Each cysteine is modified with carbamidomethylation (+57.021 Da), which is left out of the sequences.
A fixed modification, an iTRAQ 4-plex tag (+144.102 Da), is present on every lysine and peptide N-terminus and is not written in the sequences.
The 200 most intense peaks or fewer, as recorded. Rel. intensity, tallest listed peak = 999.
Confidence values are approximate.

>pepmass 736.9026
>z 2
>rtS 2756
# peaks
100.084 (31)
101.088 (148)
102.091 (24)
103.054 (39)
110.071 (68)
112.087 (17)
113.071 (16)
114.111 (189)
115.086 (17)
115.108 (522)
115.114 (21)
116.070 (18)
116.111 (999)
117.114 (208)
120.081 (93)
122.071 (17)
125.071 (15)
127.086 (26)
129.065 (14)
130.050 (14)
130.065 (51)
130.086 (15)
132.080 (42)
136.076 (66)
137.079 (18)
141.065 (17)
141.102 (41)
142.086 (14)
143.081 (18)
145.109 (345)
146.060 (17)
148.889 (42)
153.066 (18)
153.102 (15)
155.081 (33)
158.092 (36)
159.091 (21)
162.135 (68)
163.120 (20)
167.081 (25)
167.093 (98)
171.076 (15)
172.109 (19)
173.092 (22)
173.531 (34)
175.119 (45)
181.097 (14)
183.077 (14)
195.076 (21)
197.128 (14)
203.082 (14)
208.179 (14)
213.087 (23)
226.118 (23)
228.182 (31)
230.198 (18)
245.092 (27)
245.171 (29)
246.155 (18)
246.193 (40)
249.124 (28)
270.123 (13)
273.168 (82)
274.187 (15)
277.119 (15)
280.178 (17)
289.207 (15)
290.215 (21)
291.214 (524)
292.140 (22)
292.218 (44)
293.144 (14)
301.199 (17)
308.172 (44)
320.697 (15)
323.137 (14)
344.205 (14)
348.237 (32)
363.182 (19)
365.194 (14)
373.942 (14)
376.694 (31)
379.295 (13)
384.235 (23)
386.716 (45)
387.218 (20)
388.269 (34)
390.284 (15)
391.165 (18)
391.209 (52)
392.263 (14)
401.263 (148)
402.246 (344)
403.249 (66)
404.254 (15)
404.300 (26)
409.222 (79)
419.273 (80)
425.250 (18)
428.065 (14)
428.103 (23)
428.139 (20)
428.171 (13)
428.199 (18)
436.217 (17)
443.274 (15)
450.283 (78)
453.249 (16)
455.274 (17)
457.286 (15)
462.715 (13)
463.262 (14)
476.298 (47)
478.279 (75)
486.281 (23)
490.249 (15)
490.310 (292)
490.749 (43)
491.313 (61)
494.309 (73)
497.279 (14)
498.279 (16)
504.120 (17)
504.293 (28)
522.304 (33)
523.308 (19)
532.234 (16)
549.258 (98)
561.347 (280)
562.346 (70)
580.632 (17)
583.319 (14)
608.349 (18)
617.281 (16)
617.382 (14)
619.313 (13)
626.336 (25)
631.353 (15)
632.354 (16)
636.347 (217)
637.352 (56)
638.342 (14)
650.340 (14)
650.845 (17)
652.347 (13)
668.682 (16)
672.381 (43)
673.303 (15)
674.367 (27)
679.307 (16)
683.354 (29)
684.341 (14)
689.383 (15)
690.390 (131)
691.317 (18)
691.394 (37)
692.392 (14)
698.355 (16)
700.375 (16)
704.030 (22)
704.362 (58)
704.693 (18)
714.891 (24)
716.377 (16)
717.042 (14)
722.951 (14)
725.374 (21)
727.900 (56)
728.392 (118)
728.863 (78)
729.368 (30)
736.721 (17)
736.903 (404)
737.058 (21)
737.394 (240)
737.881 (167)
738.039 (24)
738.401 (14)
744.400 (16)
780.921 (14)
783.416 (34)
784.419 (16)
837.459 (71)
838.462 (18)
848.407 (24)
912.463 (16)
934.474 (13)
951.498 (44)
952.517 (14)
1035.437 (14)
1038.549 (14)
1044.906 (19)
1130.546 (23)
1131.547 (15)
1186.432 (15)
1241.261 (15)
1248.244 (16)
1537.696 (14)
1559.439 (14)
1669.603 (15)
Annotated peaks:
reporter 114.111
internal-AA-CO 115.086
reporter 115.108
reporter 115.114
reporter 116.111
reporter 117.114
imm. F 120.081
imm. Y 136.076
imm. Y M+1 137.079
internal-AA 143.081
tag ion 145.109
internal-FE-CO 249.124
y(1)-NH3 274.187
internal-FE 277.119
a(1) 280.178
y(1) 291.214
y(1) M+1 292.218
b(1) 308.172
b(2)-H2O 391.209
y(2)-H2O 401.263
y(2)-NH3 402.246
y(2)-NH3 M+1 403.249
y(2)-NH3 M+2 404.254
b(2) 409.222
y(2) 419.273
y(3) 490.310
y(3) M+1 491.313
a(3) 494.309
b(3)-H2O 504.293
b(3) 522.304
b(3) M+1 523.308
y(4) 561.347
y(4) M+1 562.346
y(9) 2+ 583.319
a(4) 608.349
b(4) 636.347
b(4) M+1 637.352
y(5)-H2O 672.381
y(5) 690.390
y(5) M+1 691.394
y(5) M+2 692.392
parent-H2O 2+ 727.900
parent-NH3 2+ 728.392
parent 2+ 736.903
b(5) 783.416
b(5) M+1 784.419
y(6) 837.459
y(6) M+1 838.462
b(6) 912.463
y(7)-NH3 934.474
y(7) 951.498
Proposed peptides:
- YTLNFEAAQK | 99%
Organism: Homo sapiens; Observed mass: 1471.791 Da; Order taken from the database: none

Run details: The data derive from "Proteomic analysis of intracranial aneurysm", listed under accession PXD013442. The sample was obtained from Homo sapiens. Recorded for this sample: material: brain vessel tissue; groups in itraq mix: control and three intracranial aneurysm subgroups (pooled). Protease: trypsin. Instrument = LTQ Orbitrap; fragmentation = HCD.